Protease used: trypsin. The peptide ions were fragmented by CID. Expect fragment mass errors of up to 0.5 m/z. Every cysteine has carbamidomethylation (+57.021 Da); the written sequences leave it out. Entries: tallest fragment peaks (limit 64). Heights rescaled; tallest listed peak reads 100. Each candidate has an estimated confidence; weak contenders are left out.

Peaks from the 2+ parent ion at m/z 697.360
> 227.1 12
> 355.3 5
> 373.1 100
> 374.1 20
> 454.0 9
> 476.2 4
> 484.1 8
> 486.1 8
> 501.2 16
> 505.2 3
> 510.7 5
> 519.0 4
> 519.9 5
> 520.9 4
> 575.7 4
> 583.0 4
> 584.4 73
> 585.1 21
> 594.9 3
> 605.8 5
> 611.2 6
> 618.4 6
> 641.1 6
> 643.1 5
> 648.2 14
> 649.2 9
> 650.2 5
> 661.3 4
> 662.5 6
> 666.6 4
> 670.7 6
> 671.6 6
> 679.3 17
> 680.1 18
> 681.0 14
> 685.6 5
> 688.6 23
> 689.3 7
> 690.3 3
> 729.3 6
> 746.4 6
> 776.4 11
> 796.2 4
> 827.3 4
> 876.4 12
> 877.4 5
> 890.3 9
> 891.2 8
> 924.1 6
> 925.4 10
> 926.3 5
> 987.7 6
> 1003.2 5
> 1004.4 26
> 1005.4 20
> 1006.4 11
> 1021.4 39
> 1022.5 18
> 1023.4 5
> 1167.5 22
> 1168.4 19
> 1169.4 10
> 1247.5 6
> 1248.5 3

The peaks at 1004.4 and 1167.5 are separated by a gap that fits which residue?
The step is 163.1; tyrosine (Y) has residue mass 163.1 and matches it.

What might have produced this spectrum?
LIYNNQFQPEK, firm

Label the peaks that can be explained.
m/z 373.1: y3
m/z 584.4: y9^2
m/z 1021.4: b8
m/z 1004.4: y8
m/z 1167.5: y9
m/z 374.1: y3 isotope
m/z 1005.4: y8 isotope
m/z 1168.4: y9 isotope
m/z 1022.5: b8 isotope
m/z 501.2: y4
m/z 648.2: y5
m/z 876.4: b7-17
m/z 227.1: b2
m/z 776.4: y6
m/z 890.3: y7
m/z 484.1: y4-17
m/z 746.4: b6
m/z 1247.5: b10
m/z 618.4: b5
m/z 729.3: b6-17
m/z 877.4: b7-17 isotope
m/z 476.2: a4
m/z 1248.5: b10 isotope

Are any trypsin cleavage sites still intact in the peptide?
Zero.

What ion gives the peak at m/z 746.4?
For m/z 746.4, the assignment is b6: the first 6 residues (LIYNNQ), charge 1+.

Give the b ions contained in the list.
b2, b5, b6, b8 and b10.

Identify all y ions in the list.
y3, y4, y5, y6, y7, y8 and y9.